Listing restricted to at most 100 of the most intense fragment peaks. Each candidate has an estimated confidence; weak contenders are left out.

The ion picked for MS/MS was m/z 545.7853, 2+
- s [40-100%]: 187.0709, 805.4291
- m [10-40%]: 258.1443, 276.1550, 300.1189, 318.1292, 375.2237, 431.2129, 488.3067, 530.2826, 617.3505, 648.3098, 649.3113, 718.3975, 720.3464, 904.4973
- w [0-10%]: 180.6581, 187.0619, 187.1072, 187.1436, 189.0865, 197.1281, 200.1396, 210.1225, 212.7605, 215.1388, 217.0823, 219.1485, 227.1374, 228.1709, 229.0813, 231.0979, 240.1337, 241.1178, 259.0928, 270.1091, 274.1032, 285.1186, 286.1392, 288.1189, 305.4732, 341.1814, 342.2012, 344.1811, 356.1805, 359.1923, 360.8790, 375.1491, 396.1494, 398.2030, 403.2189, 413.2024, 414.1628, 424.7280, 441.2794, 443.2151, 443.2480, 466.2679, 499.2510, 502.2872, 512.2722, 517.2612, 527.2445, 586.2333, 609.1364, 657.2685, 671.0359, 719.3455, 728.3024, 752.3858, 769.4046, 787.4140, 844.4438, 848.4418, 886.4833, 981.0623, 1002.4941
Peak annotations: y2 +EK at 276.1550, y3 +V at 375.2237, y4 +L at 488.3067, y5 +E at 617.3505, y6 +T at 718.3975, y7 +S at 805.4291, y7 2+ at 403.2189, y8 +V at 904.4973, b2 +DA at 187.0709, b3 +V at 286.1392, y7-H2O at 787.4140, y8-H2O at 886.4833, a3 at 258.1443, internal-VS at 187.1072, internal-ST at 189.0865, internal-TE at 231.0979, internal-STE-H2O at 300.1189, internal-STE at 318.1292, internal-ELV at 342.2012, internal-TEL at 344.1811, internal-AVST at 359.1923, internal-STEL at 431.2129, internal-TELV at 443.2480
ID: DAVSTELVEK
Reliability: 99%
Modified residues: none; Calculated monoisotopic mass: 1089.5554 Da; Explained intensity: 61%; Protein match: Elongation factor Ts (tsf, Q8KBK7); Taxon: Chlorobaculum tepidum; Precursor neutral mass: 1089.556 Da; Order not fixed by the main ion series: D1-A2, E9-K10

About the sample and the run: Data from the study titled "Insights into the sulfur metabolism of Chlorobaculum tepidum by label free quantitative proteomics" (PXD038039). Species sampled: Chlorobaculum tepidum TLS. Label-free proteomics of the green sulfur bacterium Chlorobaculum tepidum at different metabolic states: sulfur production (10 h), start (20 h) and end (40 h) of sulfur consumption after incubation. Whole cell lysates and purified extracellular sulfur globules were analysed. Conditions of this sample: material: whole cell lysate; time: 40 hours post incubation. The sample was digested using trypsin. Fragmentation method: HCD.